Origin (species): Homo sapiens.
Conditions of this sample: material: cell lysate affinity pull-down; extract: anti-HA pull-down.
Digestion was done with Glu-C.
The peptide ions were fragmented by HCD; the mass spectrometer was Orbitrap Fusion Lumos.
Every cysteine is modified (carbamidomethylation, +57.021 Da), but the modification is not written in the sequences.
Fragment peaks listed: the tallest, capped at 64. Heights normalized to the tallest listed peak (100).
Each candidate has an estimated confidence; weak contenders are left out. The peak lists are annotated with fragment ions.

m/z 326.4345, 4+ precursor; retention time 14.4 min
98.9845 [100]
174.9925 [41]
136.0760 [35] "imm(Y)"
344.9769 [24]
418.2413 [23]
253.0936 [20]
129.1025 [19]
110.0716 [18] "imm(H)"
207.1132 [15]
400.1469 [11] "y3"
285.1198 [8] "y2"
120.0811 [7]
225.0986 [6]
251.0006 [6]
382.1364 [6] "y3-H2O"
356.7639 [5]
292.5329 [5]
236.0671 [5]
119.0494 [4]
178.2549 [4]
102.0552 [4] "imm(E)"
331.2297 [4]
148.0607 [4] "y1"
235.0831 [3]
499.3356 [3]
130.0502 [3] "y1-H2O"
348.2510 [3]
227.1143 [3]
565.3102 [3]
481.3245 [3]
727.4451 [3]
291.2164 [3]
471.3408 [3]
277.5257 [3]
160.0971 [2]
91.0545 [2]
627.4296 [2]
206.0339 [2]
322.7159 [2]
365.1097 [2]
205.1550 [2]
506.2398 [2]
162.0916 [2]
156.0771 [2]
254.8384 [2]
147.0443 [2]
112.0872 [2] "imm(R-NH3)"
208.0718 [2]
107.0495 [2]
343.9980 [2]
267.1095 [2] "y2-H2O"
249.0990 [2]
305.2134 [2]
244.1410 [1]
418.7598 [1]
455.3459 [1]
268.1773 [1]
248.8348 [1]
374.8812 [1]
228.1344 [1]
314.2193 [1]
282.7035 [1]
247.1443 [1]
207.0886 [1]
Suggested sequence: YKKRLTLDHE
Confidence: 0.90
Could also be: nothing close
Modifications: none
Theoretical neutral mass: 1301.7092 Da
Precursor mass error: -0.2 ppm
Explained intensity: 20%
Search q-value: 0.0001
Taxon: Homo sapiens
Measured neutral mass: 1301.709 Da
Order not shown by the fragments: Y1-L7